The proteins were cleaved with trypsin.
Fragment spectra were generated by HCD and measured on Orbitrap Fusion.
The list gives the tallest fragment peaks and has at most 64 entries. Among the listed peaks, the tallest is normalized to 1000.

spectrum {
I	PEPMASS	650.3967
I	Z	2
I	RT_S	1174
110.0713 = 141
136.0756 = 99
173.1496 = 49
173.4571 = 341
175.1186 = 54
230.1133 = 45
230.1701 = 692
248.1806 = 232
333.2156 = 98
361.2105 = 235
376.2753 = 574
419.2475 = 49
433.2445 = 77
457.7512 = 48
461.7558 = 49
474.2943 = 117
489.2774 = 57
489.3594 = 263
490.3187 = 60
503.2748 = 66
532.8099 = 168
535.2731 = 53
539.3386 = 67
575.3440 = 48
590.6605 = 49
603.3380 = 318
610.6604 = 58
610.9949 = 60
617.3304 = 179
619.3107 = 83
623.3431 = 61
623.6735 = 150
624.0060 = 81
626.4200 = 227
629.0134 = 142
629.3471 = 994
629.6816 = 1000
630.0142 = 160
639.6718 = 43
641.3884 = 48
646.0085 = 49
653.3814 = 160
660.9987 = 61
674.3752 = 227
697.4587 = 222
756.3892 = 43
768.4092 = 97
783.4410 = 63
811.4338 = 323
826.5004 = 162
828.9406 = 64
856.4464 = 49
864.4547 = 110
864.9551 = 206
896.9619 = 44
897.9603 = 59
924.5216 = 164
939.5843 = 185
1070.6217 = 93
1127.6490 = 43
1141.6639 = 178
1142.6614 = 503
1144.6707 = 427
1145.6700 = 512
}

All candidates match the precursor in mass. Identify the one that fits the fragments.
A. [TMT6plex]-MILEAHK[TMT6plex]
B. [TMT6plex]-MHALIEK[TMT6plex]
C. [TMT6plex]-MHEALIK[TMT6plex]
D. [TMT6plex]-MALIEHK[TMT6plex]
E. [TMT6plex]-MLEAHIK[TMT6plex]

E
b and y ion matches: 6 for A, 4 for B, 6 for C, 4 for D and 12 for E.

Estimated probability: 99%
Fragment ions:
- 376.2753: y1
- 489.3594: y2
- 626.4200: y3
- 697.4587: y4
- 826.5004: y5
- 939.5843: y6
- 361.2105: b1
- 474.2943: b2
- 603.3380: b3
- 674.3752: b4
- 811.4338: b5
- 924.5216: b6
- 333.2156: a1
- 575.3440: a3
- 783.4410: a5
- 641.3884: parent-H2O++
- 110.0713: imm. H
- 230.1701: intact tag